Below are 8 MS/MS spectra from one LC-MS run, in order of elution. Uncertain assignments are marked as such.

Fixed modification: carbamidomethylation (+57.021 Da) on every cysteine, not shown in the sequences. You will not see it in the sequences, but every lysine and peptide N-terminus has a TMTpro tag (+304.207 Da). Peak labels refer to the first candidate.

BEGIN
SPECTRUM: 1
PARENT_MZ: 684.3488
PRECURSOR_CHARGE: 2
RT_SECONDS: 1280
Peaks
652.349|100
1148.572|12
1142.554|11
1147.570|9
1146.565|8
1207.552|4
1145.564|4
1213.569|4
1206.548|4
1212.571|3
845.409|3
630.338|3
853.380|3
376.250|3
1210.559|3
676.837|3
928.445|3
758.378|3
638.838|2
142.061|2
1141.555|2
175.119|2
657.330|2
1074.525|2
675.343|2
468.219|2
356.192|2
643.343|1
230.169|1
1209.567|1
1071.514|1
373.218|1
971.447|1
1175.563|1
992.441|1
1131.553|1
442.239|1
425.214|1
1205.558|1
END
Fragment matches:
mz,ion
175.119,y1
356.192,y3-NH3
373.218,y3
376.250,b1
425.214,y4-NH3
442.239,y4
652.349,precursor-CH4SO²⁺
657.330,y6
675.343,precursor-H2O²⁺
758.378,y7
845.409,y8
928.445,y9-CH4SO
992.441,y9
1074.525,b8-H2O
1175.563,b9-H2O
Proposed peptides:
1. AM[+15.9949]STSQS[-18.0106]PTR, very low, 35%

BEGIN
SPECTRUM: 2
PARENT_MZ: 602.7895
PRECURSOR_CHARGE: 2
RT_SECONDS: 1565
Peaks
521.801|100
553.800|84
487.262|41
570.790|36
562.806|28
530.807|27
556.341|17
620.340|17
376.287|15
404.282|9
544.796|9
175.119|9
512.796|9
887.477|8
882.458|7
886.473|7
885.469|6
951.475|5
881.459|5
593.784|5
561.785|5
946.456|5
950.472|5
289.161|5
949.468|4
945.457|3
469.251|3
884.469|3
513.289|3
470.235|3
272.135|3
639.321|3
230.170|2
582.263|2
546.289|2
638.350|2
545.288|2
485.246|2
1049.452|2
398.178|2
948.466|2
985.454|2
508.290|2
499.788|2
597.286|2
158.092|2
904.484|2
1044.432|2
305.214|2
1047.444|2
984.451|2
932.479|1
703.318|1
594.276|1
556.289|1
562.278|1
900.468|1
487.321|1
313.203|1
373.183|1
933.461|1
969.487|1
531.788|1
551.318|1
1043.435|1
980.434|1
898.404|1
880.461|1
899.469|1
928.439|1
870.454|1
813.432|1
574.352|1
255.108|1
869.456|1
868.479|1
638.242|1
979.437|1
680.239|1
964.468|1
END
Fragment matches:
mz,ion
158.092,y1-NH3
175.119,y1
272.135,y2-NH3
289.161,y2
305.214,tag ion
373.183,y3-NH3
376.287,a1
404.282,b1
469.251,y4-H2O
470.235,y4-NH3
487.262,y4
487.321,b2-CH4SO
551.318,b2
553.800,precursor-H3PO4²⁺
556.289,y5-H3PO4
570.790,precursor-CH4SO²⁺
593.784,precursor-H2O²⁺
594.276,precursor-NH3²⁺
620.340,b3-H3PO4
703.318,y6-H3PO4
898.404,b5-H2O
932.479,b6-H3PO4
Proposed peptides:
1. VM[+15.9949]S[+79.9663]PTNR, very high, 99%
Protein: Arginine-glutamic acid dipeptide repeats protein (RERE, Q9P2R6); Specificity: one end was not made by the enzyme; Residues the ladder does not order: P4-T5

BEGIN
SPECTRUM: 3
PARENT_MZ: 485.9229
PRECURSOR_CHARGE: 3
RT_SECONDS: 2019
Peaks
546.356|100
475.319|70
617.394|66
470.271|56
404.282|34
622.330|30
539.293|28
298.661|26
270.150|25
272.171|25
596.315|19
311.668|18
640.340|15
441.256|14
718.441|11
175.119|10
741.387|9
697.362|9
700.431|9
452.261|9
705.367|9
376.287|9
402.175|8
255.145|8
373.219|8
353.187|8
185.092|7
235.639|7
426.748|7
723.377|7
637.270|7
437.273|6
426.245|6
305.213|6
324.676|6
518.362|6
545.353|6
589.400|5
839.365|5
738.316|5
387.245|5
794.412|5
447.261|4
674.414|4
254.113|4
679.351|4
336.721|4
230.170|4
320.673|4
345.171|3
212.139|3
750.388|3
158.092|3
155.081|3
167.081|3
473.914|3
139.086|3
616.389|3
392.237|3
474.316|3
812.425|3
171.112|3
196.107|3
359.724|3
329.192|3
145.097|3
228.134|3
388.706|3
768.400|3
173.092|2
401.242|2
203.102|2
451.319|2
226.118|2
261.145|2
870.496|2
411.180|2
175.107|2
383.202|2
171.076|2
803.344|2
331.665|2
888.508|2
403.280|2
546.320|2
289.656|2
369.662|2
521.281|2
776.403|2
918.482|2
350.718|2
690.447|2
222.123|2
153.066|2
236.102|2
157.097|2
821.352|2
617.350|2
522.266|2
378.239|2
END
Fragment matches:
mz,ion
145.097,internal AT-CO
155.081,internal AT-H2O
158.092,y1-NH3
173.092,internal AT
175.107,internal TT-CO
175.119,y1
185.092,internal TT-H2O
203.102,internal TT
235.639,y4²⁺
255.145,y2-NH3
270.150,y5-H3PO4²⁺
272.171,y2
305.213,tag ion
320.673,y6-H3PO4²⁺
369.662,y6²⁺
373.219,y3
376.287,a1
404.282,b1
411.180,y7-H2O²⁺
452.261,y4-H2O
470.271,y4
475.319,b2
518.362,a3
539.293,y5-H3PO4
546.356,b3
589.400,a4
617.394,b4
637.270,y5
640.340,y6-H3PO4
690.447,a5
700.431,b5-H2O
718.441,b5
738.316,y6
741.387,y7-H3PO4
812.425,y8-H3PO4
821.352,y7-H2O
839.365,y7
888.508,b7-H3PO4
Proposed peptides:
1. VAAATTS[+79.9663]PTPR, very high, 99%
Protein: Zinc finger protein 652 (ZNF652, Q9Y2D9); Specificity: one end was not made by the enzyme; Residues the ladder does not order: none

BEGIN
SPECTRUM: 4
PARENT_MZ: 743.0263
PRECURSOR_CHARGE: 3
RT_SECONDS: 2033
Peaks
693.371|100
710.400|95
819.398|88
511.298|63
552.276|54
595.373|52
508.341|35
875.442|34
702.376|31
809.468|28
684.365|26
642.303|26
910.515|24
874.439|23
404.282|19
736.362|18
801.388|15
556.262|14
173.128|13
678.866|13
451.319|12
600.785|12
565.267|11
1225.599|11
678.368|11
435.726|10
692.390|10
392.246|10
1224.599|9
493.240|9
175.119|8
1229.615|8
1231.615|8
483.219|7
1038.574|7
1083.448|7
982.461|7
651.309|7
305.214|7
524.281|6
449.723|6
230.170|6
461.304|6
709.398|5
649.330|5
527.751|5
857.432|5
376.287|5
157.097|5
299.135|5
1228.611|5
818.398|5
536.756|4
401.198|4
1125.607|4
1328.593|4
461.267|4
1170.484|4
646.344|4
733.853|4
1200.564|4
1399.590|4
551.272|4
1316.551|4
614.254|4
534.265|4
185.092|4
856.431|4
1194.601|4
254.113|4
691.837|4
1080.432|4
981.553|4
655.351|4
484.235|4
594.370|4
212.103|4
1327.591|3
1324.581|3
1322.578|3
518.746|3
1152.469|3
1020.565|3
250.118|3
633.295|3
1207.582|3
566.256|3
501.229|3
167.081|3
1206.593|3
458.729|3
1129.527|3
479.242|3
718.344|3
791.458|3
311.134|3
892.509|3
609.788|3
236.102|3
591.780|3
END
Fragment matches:
mz,ion
157.097,internal PS-CO
167.081,internal PS-H2O
185.092,internal PS
305.214,tag ion
392.246,b1
451.319,y1
501.229,internal PSSGAT
508.341,y2
524.281,a2
534.265,b2-H2O
552.276,b2
595.373,y3
646.344,y11-H2O²⁺
649.330,b3
655.351,y11²⁺
692.390,y4-H2O
693.371,y4-NH3
710.400,y4
718.344,b4-H2O
736.362,b4
791.458,y5-H2O
809.468,y5
819.398,b5-H3PO4
892.509,y6-H2O
910.515,y6
981.553,y7
1020.565,y8-H2O
1038.574,y8
1083.448,b7-H2O
1125.607,y9
1170.484,b8-H2O
1316.551,b10
1399.590,b11-H2O
Proposed peptides:
1. SCPST[+79.9663]PSSGATVDSGK at M+1, very high, 98%
Protein: [F-actin]-monooxygenase MICAL3 (MICAL3, Q7RTP6); Residues the ladder does not order: P6-S7

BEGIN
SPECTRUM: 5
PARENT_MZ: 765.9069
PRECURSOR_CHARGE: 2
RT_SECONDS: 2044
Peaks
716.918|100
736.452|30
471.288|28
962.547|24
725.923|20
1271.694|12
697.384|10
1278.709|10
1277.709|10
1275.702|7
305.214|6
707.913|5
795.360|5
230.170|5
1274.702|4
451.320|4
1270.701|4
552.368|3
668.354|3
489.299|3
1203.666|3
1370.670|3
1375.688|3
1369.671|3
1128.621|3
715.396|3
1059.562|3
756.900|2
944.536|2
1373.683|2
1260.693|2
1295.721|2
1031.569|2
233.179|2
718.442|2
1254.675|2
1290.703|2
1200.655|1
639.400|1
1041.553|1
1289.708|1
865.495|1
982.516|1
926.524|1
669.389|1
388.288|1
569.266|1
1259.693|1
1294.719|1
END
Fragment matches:
mz,ion
305.214,tag ion
451.320,y1
471.288,b2-H3PO4
552.368,y2
569.266,b2
639.400,y3
697.384,b4-H3PO4
716.918,precursor-H3PO4²⁺
718.442,y4-H2O
736.452,y4
756.900,precursor-H2O²⁺
795.360,b4
865.495,y5
944.536,y6-H2O
962.547,y6
982.516,b7-H3PO4
1031.569,y7-H3PO4
Proposed peptides:
1. PS[+79.9663]PEPSTK, very high, 99%
Protein: Spectrin beta chain, non-erythrocytic 1 (SPTBN1, Q01082); Specificity: one end was not made by the enzyme; Residues the ladder does not order: P1-S2

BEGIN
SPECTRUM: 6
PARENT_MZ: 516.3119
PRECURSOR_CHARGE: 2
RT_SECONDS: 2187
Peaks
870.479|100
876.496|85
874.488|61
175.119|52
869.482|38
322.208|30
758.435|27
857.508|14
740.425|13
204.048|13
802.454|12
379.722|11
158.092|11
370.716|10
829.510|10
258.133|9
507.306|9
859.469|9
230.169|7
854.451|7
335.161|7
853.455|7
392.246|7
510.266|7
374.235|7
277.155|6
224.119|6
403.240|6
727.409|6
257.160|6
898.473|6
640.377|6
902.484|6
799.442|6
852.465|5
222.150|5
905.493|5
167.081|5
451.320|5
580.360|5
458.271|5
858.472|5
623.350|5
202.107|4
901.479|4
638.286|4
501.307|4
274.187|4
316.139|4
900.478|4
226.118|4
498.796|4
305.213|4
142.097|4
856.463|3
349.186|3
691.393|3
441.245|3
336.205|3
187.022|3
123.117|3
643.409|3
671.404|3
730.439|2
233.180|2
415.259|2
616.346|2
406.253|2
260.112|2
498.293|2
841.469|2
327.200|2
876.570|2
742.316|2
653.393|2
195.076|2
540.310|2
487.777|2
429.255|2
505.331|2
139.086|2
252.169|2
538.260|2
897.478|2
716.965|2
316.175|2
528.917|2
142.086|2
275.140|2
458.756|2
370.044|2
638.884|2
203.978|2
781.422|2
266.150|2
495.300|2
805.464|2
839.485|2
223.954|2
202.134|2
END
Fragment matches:
mz,ion
158.092,y1-NH3
175.119,y1
257.160,y2-NH3
274.187,y2
305.213,tag ion
392.246,b1
441.245,y4-NH3
458.271,y4
505.331,b2
507.306,precursor-H2O²⁺
510.266,y5-NH3
623.350,y6-NH3
640.377,y6
643.409,a4
653.393,b4-H2O
671.404,b4
730.439,a5
740.425,b5-H2O
758.435,b5
829.510,a6
839.485,b6-H2O
857.508,b6
Proposed peptides:
1. SLS[-18.0106]PSVR, high, 90%
Protein: Rho guanine nucleotide exchange factor 17 (ARHGEF17, Q96PE2); Residues the ladder does not order: none

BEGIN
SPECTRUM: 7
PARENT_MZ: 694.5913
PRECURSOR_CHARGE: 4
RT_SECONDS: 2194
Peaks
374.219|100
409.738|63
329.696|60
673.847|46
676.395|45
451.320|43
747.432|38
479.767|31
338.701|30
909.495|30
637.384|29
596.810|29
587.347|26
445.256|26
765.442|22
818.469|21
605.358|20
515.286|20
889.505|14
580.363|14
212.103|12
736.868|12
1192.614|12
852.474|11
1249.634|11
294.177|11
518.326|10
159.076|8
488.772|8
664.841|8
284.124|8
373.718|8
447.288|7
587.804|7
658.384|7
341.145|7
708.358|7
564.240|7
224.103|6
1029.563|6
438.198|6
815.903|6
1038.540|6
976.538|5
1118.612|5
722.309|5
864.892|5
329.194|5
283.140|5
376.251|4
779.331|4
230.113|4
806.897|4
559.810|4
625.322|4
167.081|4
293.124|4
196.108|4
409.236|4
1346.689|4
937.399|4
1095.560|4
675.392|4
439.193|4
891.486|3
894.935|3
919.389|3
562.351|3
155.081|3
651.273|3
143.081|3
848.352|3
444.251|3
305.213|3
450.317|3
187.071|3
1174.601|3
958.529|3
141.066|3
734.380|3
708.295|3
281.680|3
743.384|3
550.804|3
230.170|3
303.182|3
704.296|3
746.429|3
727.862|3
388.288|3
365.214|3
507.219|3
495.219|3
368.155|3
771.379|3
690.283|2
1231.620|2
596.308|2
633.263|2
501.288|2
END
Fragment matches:
mz,ion
141.066,internal AS-H2O
143.081,internal AA
155.081,internal PG
159.076,internal AS
187.071,internal GE
212.103,internal GPG
230.113,internal AAS
281.680,y2-H2O²⁺
284.124,internal PGE
305.213,tag ion
338.701,y4-H2O²⁺
341.145,internal GPGE
374.219,y5-H2O²⁺
376.251,b1
438.198,internal PGPGE
447.288,b2
451.320,y1
495.219,internal PGPGEG
518.326,b3
562.351,y2-H2O
580.363,y2
587.347,b4-H2O
587.804,y10-H2O²⁺
596.810,y10²⁺
605.358,b4
625.322,y11²⁺
637.384,y3
658.384,b5-H2O
664.841,y12-H2O²⁺
673.847,y12²⁺
676.395,b5
708.358,y13-H3PO4²⁺
736.868,y14-H3PO4²⁺
747.432,b6
765.442,y5
815.903,y16-H3PO4²⁺
818.469,b7
852.474,y6
864.892,y16²⁺
889.505,b8
891.486,y7-H2O
894.935,y18-H3PO4²⁺
909.495,y7
958.529,b9-H2O
976.538,b9
1029.563,b10-H2O
1038.540,y8
1095.560,y9
1118.612,b11
1174.601,y10-H2O
1192.614,y10
1231.620,y11-H2O
1249.634,y11
1346.689,y12
Proposed peptides:
1. AAASAAAASAASGS[+79.9663]PGPGEGSAGGEK, high, 95%
Protein: Transcription intermediary factor 1-beta (TRIM28, Q13263); Specificity: one end was not made by the enzyme; Residues the ladder does not order: S12-S14, A22-G23

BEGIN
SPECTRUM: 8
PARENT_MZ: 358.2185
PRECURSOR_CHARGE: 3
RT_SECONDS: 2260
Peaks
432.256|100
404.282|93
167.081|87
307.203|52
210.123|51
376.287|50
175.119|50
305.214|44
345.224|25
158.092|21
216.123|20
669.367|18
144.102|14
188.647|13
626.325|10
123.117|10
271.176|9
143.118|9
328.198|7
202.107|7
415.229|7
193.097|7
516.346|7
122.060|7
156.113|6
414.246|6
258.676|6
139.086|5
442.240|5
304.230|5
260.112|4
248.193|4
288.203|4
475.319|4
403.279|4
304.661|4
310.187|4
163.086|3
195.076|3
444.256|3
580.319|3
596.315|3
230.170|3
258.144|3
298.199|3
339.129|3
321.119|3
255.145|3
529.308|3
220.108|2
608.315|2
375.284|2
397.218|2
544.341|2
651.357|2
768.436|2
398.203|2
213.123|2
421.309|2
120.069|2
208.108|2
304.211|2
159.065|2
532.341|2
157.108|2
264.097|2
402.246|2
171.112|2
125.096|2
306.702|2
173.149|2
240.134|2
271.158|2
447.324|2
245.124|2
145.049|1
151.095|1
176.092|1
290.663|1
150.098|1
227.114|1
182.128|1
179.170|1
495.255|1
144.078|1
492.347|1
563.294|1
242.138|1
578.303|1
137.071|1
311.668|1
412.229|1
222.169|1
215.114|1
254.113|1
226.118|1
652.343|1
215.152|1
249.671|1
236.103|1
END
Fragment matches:
mz,ion
139.086,internal S[-18.0106]P-CO
143.118,internal GL-CO
157.108,y1-H2O
158.092,y1-NH3
167.081,internal S[-18.0106]P
171.112,internal GL
175.119,y1
236.103,internal S[-18.0106]PS-H2O
240.134,internal SGL-H2O
254.113,internal S[-18.0106]PS
258.144,internal SGL
271.176,y2-NH3
288.203,y2
290.663,y6-H2O²⁺
305.214,tag ion
328.198,y3-NH3
345.224,y3
376.287,a1
404.282,b1
414.246,y4-H2O
415.229,y4-NH3
432.256,y4
447.324,a2
475.319,b2
516.346,a3
529.308,y5
544.341,b3
580.319,y6-H2O
651.357,y7-H2O
652.343,y7-NH3
669.367,y7
Proposed peptides:
1. VAS[-18.0106]PSGLR, high, 90%
Protein: ATP-sensitive inward rectifier potassium channel 10 (KCNJ10, P78508); Residues the ladder does not order: none

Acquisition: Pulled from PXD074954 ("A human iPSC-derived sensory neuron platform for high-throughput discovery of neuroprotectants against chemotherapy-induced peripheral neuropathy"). The analysed material came from Homo sapiens. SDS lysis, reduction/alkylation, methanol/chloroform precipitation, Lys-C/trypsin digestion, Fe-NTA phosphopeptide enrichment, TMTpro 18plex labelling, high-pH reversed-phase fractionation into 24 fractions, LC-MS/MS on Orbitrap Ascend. Experimental condition: run type: fraction series; extract: Fe-NTA phosphopeptide enrichment; fraction: 14. The proteins had been digested by trypsin. The spectra come from Orbitrap Ascend, and fragmentation was by HCD.